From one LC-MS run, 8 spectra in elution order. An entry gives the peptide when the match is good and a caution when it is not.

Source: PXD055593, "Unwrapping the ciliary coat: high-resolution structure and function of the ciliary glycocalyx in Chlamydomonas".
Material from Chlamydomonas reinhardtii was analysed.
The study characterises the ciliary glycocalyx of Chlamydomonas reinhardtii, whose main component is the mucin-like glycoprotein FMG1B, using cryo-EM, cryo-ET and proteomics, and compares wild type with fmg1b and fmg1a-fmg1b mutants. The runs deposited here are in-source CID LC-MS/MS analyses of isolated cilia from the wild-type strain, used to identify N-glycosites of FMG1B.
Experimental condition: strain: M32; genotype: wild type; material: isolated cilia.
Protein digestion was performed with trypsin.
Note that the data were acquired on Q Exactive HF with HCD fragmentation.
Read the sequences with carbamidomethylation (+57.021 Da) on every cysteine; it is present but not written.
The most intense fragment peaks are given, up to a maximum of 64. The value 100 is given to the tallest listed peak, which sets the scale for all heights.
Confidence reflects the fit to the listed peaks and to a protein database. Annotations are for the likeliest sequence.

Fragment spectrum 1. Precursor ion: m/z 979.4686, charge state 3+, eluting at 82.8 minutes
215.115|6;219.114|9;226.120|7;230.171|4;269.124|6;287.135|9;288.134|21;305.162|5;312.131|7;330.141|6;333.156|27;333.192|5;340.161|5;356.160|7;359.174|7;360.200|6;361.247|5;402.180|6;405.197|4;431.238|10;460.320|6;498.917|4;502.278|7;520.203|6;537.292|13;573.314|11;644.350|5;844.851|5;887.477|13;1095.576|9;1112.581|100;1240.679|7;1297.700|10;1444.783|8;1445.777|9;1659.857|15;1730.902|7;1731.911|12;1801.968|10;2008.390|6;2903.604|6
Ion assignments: y4+ 360.20, y5+ +A 431.24, y6+ +A 502.28, y7+ +A 573.31, y8+ +A 644.35, y11+ +GSV 887.48, y13+ +PQ 1112.58, y14+ +K 1240.68, y15+ +G 1297.70, y16+ +F 1444.78, y19+ +GGT 1659.86, y20+ +A 1730.90, b3+ +ANF 333.16, y2-NH3+ 215.12, a3+ 305.16, int FA 219.11, int PQ 226.12, int ASGA 287.14, int FGK 333.19, y16+ isotope 1445.78, y20+ isotope 1731.91
Assignment: ANFASGGGADASGAAAGGTFGKPQGSVAAAAGAGR picked at isotope +1, probability 80% or AN[+0.9840]FASGGGADASGAAAGGTFGKPQGSVAAAAGAGR, probability 5%
The extra dalton could be deamidation or an isotope peak.

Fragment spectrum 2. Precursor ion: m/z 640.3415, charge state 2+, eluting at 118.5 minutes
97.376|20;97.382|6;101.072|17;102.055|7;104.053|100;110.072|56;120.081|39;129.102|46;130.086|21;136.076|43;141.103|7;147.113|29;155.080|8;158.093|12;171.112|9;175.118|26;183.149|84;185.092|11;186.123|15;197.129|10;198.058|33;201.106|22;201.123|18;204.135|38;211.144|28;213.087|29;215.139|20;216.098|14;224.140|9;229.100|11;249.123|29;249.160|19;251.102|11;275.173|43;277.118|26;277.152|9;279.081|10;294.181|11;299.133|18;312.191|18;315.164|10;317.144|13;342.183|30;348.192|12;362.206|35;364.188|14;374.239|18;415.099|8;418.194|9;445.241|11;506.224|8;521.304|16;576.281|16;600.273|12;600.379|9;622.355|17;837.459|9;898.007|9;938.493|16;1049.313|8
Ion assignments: y1+ +K 147.11, y2+ +G 204.14, y3+ +A 275.17, y4+ +V 374.24, y5+ +F 521.30, y6+ +T 622.36, y9+ +TSQ 938.49, b2+ +MP 229.10, b3+ +I 342.18, y1-H2O+ 129.10, y1-NH3+ 130.09, y2-H2O+ 186.12, a2+ 201.11, int PIT-H2O 294.18, int TSQ-H2O 299.13, int PIT 312.19, int TSQ 317.14, int TFV 348.19, int TSQT 418.19, Imm-Q 101.07, Imm-M 104.05, Imm-F 120.08
Assignment: MPITSQTFVAGK, probability 99%
Modifications: none; Error: +3.3 ppm; Cleavages seen: 8 of 11; Residues whose order the peaks leave open: M1-P2, T4-Q6

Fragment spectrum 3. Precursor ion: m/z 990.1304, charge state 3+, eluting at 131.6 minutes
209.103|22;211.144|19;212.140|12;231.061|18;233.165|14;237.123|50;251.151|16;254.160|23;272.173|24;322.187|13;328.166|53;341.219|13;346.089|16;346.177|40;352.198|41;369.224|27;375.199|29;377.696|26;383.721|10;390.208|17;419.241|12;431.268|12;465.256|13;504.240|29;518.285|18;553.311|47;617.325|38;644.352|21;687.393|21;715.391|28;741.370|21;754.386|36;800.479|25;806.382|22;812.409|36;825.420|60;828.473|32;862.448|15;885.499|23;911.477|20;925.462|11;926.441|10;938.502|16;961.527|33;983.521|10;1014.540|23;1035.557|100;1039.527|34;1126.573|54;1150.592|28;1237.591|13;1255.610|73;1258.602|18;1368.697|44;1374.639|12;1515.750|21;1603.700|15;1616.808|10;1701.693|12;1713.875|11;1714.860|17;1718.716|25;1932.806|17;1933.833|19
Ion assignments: y3+ +AER 375.20, y4+ +E 504.24, y5+ +L 617.33, y6+ +H 754.39, y6++ 377.70, y7+ +A 825.42, y8+ +I 938.50, y9+ +P 1035.56, y9++ 518.29, y10+ +D 1150.59, b2+ +RP 254.16, b6+ 644.35, b7+ +A 715.39, b8+ +L 828.47, b9+ +G 885.50, b10+ +E 1014.54, b12+ +ED 1258.60, b15+ +DDD 1603.70, b16+ +D 1718.72, b18+ +VD 1932.81, b16-NH3+ 1701.69, a7+ 687.39, a8+ 800.48, int AH 209.10, int PI 211.14, int DD 231.06, int HL 251.15, int IAH 322.19, int DDD 346.09, int PIAH 419.24
Assignment: RPSVGFALGEEDDDDDVDPIAHLEAER picked at isotope +1, probability 99%
Modifications: none; Cleavages seen: 17 of 26; Residues whose order the peaks leave open: R1-P2, S3-F6, E11-D12, A25-R27

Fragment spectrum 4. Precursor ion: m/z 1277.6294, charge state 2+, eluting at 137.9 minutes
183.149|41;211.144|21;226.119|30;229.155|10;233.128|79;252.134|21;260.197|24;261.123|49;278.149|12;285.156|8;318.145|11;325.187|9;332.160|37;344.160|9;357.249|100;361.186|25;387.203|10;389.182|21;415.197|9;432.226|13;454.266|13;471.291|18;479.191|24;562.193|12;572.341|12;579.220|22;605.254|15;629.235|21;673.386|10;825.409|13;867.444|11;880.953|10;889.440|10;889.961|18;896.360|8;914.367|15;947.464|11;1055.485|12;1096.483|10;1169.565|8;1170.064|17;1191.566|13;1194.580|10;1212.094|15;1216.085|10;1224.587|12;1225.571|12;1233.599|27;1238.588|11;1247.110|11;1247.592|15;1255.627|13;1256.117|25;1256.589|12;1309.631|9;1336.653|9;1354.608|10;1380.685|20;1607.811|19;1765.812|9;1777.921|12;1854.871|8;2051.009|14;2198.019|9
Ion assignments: nothing assigned
Assignment: no confident match

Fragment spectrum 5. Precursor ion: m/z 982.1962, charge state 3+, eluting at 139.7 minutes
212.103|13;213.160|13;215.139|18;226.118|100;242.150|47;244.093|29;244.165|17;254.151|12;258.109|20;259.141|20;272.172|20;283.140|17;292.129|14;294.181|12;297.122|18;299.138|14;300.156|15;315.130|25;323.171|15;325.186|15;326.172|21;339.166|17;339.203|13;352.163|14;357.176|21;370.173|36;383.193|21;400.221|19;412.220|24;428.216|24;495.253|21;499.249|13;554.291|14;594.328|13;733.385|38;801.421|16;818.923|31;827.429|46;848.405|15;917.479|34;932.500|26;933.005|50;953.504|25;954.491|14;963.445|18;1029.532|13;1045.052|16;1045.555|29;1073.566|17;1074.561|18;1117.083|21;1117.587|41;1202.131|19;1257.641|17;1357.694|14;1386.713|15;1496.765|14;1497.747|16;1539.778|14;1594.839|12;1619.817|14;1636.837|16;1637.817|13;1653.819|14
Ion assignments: y7+ 733.39, y8+ +D 848.41, y9+ +D 963.45, y16++ 827.43, y18++ +PL 932.50, y20++ +PQ 1045.05, y21++ +G 1073.57, y22++ +S 1117.08, y24++ +AV 1202.13, b3+ +ADA 258.11, b4+ +G 315.13, b5+ +L 428.22, y15-NH3+ 1539.78, y16-NH3+ 1636.84, y16-NH3++ 818.92, b4-H2O+ 297.12, b7-H2O+ 594.33, b18-H2O+ 1594.84, a5+ 400.22, int PGA 226.12, int AGL 242.15, int DAG 244.09, int GPQ 283.14, int PQP 323.17, int PGAV 325.19, int QPL 339.20, int DAGL 357.18, int SGPQ 370.17, y18++ isotope 933.01, y20++ isotope 1045.56, y22++ isotope 1117.59
Assignment: ADAGLLAVSGPQPLPPGAVIRDDEATISGR picked at isotope +1, probability 90%
Modifications: none; Cleavages seen: 12 of 29; Residues whose order the peaks leave open: A1-A3, A7-V8, P11-Q12, P13-L14, P15-R21, E24-R30

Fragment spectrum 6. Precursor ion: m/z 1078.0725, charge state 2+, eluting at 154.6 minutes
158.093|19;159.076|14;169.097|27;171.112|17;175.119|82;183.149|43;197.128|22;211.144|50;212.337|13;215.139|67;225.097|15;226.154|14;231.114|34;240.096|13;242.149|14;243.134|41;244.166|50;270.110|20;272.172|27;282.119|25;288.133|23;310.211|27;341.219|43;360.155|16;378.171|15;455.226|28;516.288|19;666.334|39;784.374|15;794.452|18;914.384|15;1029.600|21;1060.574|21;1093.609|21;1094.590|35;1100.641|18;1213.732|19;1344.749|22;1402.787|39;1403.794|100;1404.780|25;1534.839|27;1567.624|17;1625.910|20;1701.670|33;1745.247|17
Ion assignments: y1+ +R 175.12, y5+ 516.29, y10+ 1029.60, y11+ +A 1100.64, y12+ +L 1213.73, y13+ +M 1344.75, y16+ +GSH 1625.91, y1-NH3+ 158.09, b3-H2O+ 270.11, a2+ 159.08
Assignment: ADTELGSHMLATSLLVGGLNR, probability 85%
Modifications: none; Error: +9.3 ppm; Cleavages seen: 7 of 20; Residues whose order the peaks leave open: A1-L5, G6-H8, T12-V16, G17-N20

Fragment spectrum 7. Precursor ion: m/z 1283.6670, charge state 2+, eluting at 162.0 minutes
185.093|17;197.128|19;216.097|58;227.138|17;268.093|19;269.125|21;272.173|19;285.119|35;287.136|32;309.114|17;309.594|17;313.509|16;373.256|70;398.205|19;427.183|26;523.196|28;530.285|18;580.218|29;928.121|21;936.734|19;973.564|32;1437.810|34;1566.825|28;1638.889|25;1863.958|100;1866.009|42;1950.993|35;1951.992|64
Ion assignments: y3+ +VVR 373.26, y9+ 973.56, y13+ 1437.81, y14+ +E 1566.83, y17+ +PEA 1863.96, y18+ +S 1950.99, b4+ 287.14, b4-H2O+ 269.13, int SP 185.09, int SQ 216.10, int PEAE 427.18, y18+ isotope 1951.99
Assignment: GAASQSISPEAEYSTIIVTTADVVR picked at isotope +1, probability 90%
Modifications: none; Cleavages seen: 7 of 24; Residues whose order the peaks leave open: G1-S4, Q5-I7, P9-A11, Y13-I16, I17-D22, V23-R25

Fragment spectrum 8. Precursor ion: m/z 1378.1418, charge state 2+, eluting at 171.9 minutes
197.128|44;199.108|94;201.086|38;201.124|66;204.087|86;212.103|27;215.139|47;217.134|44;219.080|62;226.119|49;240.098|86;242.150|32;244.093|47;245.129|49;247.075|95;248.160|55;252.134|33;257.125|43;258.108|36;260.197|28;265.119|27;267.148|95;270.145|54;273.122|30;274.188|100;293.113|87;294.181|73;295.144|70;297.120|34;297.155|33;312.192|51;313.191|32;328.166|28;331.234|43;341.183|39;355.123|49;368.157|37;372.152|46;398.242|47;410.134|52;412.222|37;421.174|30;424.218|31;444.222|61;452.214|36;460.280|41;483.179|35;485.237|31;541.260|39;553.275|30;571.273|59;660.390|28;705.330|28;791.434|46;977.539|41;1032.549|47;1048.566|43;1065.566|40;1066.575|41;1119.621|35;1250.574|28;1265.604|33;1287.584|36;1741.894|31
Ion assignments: y2+ +LK 260.20, y3+ +A 331.23, y4+ +E 460.28, y6+ +SI 660.39, y7+ +M 791.43, y9+ +SV 977.54, y10+ +A 1048.57, y11+ +A 1119.62, b2+ +DM 247.08, b3+ +Y 410.13, a2+ 219.08
Assignment: DMYEQQGADIDQ[+0.9840]QLAASVMSIEALK, probability 20% or DMYEQQ[+0.9840]GADIDQQLAASVMSIEALK, probability 20% or DMYEQ[+0.9840]QGADIDQQLAASVMSIEALK, probability 20% or DMYEQQGADIDQQLAASVMSIEALK picked at isotope +1, probability 15%
The extra dalton could be deamidation or an isotope peak.